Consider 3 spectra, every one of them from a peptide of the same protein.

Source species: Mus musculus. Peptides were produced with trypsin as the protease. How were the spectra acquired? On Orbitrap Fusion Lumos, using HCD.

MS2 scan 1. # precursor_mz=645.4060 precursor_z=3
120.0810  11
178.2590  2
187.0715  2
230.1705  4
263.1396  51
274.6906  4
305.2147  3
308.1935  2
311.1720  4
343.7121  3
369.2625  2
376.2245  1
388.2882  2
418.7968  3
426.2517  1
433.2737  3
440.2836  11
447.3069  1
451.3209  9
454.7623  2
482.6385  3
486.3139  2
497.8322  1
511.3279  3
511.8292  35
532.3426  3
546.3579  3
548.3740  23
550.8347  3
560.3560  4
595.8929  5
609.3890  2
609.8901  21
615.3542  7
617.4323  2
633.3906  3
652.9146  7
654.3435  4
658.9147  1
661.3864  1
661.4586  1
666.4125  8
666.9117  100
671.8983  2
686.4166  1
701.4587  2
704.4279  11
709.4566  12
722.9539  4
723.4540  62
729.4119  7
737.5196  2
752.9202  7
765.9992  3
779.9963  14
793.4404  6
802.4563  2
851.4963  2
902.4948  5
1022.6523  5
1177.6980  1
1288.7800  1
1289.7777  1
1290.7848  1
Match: (+304.21)-K(+304.21)VGEPVNLLIPF
Confidence: 99%
Close rivals: none
Peaks accounted for:
immonium F	120.0810
int GE	187.0715
y2	263.1396
tag ion	305.2147
int PVN	311.1720
b1++	369.2625
y3	376.2245
b2++	418.7968
b3++	447.3069
b4++	511.8292
b5++	560.3560
b6++	609.8901
b7++	666.9117
b8++	723.4540
b1	737.5196
b9++	779.9963
b4	1022.6523

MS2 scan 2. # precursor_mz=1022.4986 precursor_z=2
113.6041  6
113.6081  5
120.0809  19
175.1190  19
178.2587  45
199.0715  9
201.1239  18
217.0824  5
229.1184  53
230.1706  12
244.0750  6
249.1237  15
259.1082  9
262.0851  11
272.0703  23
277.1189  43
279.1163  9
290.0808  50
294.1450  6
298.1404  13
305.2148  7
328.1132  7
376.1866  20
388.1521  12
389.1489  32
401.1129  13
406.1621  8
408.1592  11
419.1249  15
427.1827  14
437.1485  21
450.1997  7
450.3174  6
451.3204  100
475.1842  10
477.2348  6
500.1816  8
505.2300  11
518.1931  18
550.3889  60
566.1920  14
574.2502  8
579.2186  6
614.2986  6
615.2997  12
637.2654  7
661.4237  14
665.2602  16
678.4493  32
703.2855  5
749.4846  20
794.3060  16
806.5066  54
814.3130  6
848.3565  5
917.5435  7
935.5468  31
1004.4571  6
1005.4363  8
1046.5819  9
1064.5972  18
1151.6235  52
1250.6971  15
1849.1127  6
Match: VEFEC(+57.02)EVSEEGAQVK(+304.21)
Confidence: 99%
Close rivals: none
Peaks accounted for:
immonium F	120.0809
int SE-H2O	199.0715
a2	201.1239
int SE	217.0824
b2	229.1184
int EF-CO	249.1237
int EF-H2O	259.1082
int EC(+57.02)-CO	262.0851
int EC(+57.02)-H2O	272.0703
int EF	277.1189
int EC(+57.02)	290.0808
tag ion	305.2148
b3	376.1866
int EFE-H2O	388.1521
int C(+57.02)EV	389.1489
int EC(+57.02)E-H2O	401.1129
int EFE	406.1621
int EC(+57.02)E	419.1249
int FEC(+57.02)	437.1485
y1	451.3204
a4	477.2348
b4	505.2300
int EC(+57.02)EV	518.1931
y2	550.3889
int EFEC(+57.02)	566.1920
a5	637.2654
y3-NH3	661.4237
b5	665.2602
y3	678.4493
y4	749.4846
b6	794.3060
y5	806.5066
y6-H2O	917.5435
y6	935.5468
y7-H2O	1046.5819
y7	1064.5972
y8	1151.6235
y9	1250.6971

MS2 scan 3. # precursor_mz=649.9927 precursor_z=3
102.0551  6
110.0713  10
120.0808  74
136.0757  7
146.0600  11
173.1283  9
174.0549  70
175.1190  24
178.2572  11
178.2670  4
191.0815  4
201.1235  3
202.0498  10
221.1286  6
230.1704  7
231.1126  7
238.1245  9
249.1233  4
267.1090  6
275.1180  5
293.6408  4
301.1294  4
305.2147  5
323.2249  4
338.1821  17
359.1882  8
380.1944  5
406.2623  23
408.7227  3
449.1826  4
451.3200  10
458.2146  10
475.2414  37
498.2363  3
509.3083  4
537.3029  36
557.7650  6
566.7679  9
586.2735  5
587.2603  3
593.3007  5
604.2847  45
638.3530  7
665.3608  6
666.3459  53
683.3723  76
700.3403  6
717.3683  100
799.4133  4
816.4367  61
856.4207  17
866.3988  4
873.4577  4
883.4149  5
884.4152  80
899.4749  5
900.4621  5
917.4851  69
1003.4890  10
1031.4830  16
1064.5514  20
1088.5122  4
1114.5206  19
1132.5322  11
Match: (+304.21)-TMEW(+31.99)FTVLEHYR
Confidence: 90%
Close rivals: none
Peaks accounted for:
immonium E	102.0551
immonium H	110.0713
immonium F	120.0808
immonium Y	136.0757
int TV-CO	173.1283
y1	175.1190
int TV	201.1235
int FT-CO	221.1286
int FT-H2O	231.1126
y3++	238.1245
int FT	249.1233
int EH	267.1090
y4-H2O++	293.6408
int HY	301.1294
tag ion	305.2147
y2	338.1821
y5++	359.1882
int LEH	380.1944
b1	406.2623
y6++	408.7227
y3-NH3	458.2146
y3	475.2414
a2	509.3083
b2	537.3029
y4-H2O	586.2735
y4-NH3	587.2603
y4	604.2847
a3	638.3530
b3	666.3459
y5-NH3	700.3403
y5	717.3683
y6-NH3	799.4133
y6	816.4367
a4	856.4207
b4-H2O	866.3988
b4	884.4152
y7-H2O	899.4749
y7-NH3	900.4621
y7	917.4851
a5	1003.4890
b5	1031.4830
y8	1064.5514
b6-H2O	1114.5206
b6	1132.5322

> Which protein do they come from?
Myosin-binding protein C, cardiac-type (Mybpc3, O70468).

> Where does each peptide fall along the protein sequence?
VEFECEVSEEGAQVK (467-481), KVGEPVNLLIPF (982-993), TMEWFTVLEHYR (1105-1116).

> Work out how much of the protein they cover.
In residues: 39 of 1270, or 3%.